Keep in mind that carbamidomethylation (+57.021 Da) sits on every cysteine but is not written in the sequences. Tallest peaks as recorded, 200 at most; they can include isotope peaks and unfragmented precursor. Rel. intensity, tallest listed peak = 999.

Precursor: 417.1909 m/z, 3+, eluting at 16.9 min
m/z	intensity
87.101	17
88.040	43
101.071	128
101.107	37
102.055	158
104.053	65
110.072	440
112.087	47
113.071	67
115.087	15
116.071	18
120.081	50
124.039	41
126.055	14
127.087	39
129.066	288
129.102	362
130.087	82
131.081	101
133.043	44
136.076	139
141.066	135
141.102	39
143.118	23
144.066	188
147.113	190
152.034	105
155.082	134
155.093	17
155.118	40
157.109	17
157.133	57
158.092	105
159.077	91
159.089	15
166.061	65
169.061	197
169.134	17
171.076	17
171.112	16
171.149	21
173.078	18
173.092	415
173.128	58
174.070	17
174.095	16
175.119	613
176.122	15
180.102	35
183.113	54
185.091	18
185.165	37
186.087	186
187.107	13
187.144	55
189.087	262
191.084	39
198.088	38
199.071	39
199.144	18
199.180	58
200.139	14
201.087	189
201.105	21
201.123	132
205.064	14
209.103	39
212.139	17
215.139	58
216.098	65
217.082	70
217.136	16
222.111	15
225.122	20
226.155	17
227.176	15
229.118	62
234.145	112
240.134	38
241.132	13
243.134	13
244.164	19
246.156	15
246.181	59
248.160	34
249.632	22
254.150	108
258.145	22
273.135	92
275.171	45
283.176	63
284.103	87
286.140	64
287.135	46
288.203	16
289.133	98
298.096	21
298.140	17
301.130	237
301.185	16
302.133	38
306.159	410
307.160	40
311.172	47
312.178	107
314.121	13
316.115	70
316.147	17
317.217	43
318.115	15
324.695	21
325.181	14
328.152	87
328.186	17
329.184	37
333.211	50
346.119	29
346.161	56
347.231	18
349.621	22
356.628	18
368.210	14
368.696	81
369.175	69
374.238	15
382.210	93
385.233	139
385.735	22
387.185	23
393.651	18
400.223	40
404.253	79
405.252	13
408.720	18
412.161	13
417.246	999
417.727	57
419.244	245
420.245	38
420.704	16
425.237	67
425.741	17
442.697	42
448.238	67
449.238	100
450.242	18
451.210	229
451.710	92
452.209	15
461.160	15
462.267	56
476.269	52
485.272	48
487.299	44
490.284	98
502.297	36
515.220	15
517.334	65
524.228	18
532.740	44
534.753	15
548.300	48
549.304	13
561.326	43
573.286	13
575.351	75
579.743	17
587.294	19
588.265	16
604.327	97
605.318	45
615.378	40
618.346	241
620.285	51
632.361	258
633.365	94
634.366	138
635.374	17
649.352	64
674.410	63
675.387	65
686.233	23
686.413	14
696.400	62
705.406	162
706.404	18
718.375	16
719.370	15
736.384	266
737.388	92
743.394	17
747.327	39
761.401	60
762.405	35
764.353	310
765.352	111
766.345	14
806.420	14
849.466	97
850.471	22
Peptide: GQYHCNAIMR
ID confidence: 99%
Formula: C51H80N18O15S2
Theoretical neutral mass: 1248.5492 Da
Backbone bonds with an ion: 8 of 9
Species: Myxococcus xanthus
Precursor neutral mass: 1248.551 Da
Stretches of unproven order: G1-Q2
Peak identities:
mz,ion
175.119,y1
306.159,y2
419.244,y3
490.284,y4
604.327,y5
764.353,y6
451.210,y7(2+)
532.740,y8(2+)
186.087,b2
157.109,y1-H2O
289.133,y2-NH3
587.294,y5-NH3
747.327,y6-NH3
442.697,y7-NH3(2+)
524.228,y8-NH3(2+)
169.061,b2-NH3
158.092,a2
346.119,int(CNA)
461.160,int(YHC)
101.071,Imm-Q
104.053,Imm-M
110.072,Imm-H
112.087,Imm-R-NH3
133.043,Imm-C(cam)
136.076,Imm-Y
176.122,y1 13C
307.160,y2 13C
420.245,y3 13C
451.710,y7(2+) 13C
452.209,y7(2+) 13C2
765.352,y6 13C
Probable co-eluting peptide: DTGLDVSK/2 at m/z 417.71, with y1 147.113, b2 217.082, y2 234.145, y3 333.211, b4 387.185, y4 448.238, y5 561.326, y6 618.346

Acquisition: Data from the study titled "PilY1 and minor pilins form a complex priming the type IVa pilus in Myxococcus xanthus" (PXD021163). Sample species: Myxococcus xanthus DK 1622. Conditions of this sample: strain: DK1622 derivative. Digested with trypsin. Acquired on Q Exactive.